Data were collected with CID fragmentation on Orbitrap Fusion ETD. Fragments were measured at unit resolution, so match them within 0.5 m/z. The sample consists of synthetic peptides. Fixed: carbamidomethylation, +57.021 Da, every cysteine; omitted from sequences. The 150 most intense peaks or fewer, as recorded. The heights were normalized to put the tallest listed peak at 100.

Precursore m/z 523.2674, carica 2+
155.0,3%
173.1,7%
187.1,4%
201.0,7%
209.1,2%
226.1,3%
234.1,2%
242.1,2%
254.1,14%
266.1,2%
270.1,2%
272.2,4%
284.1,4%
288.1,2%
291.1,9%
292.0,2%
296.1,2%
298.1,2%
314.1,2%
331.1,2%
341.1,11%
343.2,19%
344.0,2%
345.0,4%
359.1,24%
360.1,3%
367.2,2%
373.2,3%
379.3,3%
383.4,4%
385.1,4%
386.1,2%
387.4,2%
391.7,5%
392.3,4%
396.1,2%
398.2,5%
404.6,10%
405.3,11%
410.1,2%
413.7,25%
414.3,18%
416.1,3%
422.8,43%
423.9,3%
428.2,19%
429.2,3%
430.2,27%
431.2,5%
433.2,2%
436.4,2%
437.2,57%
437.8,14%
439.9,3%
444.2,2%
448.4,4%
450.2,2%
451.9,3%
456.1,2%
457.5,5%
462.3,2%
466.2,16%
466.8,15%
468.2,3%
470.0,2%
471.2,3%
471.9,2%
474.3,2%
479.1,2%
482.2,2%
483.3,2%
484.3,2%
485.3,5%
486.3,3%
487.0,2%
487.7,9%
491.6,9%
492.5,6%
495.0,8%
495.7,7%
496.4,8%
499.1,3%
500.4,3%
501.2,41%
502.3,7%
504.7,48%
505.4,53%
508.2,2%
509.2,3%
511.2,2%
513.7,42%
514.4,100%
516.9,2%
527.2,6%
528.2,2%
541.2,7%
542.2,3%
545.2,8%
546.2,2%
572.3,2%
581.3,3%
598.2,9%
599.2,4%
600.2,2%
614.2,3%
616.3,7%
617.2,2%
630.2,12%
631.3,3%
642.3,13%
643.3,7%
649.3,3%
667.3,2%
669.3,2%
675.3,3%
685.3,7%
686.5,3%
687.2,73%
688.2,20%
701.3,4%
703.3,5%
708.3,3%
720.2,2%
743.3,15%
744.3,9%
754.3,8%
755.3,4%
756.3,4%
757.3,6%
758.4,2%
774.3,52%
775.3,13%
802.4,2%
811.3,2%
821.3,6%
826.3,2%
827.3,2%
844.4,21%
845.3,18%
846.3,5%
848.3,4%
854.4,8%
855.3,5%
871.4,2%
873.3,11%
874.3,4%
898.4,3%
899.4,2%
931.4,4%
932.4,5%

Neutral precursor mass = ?
1044.520 Da, calculated as (m/z − 1.00728) × 2.

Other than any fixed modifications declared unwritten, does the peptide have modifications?
Modifications to report: none.

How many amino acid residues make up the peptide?
11 residues.

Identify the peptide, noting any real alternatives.
ATVSGEASPAR (0.99)

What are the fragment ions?
b2-H2O (155.0), b2 (173.1), b3-H2O (254.1), b3 (272.2), b4-H2O (341.1), y3 (343.2), b4 (359.1), b4 iso1 (360.1), b5-H2O (398.2), b5 (416.1), y4 (430.2), y4 iso1 (431.2), y9(2+) (437.2), y10(2+) (487.7), y5 (501.2), y5 iso1 (502.3), p-H2O(2+) (514.4), b6-H2O (527.2), b6-H2O iso1 (528.2), b6 (545.2), b6 iso1 (546.2), b7-H2O (598.2), b7-H2O iso1 (599.2), b7 (616.3), b7 iso1 (617.2), y6 (630.2), y6 iso1 (631.3), b8-H2O (685.3), y7 (687.2), y7 iso1 (688.2), b8 (703.3), y8-NH3 (757.3), y8-NH3 iso1 (758.4), y8 (774.3), y8 iso1 (775.3), y9 (873.3), y9 iso1 (874.3)

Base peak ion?
m/z 514.4: p-H2O(2+), the whole peptide after loss of water.

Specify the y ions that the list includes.
y3, y4, y5, y6, y7, y8, y9 and y10.